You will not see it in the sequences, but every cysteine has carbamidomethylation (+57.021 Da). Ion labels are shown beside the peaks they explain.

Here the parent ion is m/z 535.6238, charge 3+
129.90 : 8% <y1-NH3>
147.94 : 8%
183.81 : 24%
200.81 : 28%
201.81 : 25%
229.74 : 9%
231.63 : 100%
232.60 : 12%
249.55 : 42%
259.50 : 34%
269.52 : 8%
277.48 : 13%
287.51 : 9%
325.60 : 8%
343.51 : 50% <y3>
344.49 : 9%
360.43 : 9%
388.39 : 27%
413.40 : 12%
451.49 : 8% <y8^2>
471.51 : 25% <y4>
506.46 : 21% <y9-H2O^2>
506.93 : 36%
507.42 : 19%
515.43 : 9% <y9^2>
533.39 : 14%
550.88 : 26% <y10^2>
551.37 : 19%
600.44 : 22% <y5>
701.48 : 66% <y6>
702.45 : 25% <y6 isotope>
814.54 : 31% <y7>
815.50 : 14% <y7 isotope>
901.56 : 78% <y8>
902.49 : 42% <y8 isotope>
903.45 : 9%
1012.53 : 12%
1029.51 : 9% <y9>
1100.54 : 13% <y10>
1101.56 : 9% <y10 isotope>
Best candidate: EFEVAQSLTEKPVK
How sure: 99%
Mods: none
Elemental formula: C72H117N17O24
Cleavages seen: 8 of 13
Organism: Trichodesmium erythraeum
Precursor neutral mass: 1603.850 Da

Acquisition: This sample is of Trichodesmium erythraeum IMS101 origin. Sample conditions: strain: IMS101. Protein cleavage by trypsin. The instrument used was Orbitrap Fusion. Expect fragment mass errors of up to 0.5 m/z.